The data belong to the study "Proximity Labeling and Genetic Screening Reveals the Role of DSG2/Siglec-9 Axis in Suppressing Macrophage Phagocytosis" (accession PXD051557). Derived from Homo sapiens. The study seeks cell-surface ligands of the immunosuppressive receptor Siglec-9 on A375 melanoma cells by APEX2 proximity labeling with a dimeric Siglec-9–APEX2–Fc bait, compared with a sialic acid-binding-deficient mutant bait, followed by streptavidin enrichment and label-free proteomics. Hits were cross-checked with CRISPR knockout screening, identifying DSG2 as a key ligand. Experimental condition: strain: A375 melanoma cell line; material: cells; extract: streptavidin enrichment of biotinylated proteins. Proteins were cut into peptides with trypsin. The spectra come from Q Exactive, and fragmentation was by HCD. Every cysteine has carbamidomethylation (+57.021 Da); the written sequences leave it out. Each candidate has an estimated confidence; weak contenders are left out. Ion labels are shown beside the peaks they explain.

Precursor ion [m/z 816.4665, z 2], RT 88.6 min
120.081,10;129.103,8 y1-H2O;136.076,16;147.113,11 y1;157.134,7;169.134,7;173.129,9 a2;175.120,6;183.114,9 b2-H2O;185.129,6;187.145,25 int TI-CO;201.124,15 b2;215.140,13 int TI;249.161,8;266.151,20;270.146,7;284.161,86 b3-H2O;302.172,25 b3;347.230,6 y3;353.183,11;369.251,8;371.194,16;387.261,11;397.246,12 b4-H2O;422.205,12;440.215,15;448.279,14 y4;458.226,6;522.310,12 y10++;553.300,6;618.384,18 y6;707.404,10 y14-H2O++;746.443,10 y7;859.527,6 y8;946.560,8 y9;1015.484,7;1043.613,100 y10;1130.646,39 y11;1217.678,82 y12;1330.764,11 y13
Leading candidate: ISTISSPSLQGLTSLK, 0.99
PTMs: none | Mass error: +2.6 ppm | Matched intensity: 75% | Source protein: Leucine-rich repeat transmembrane protein FLRT3 (FLRT3, Q9NZU0)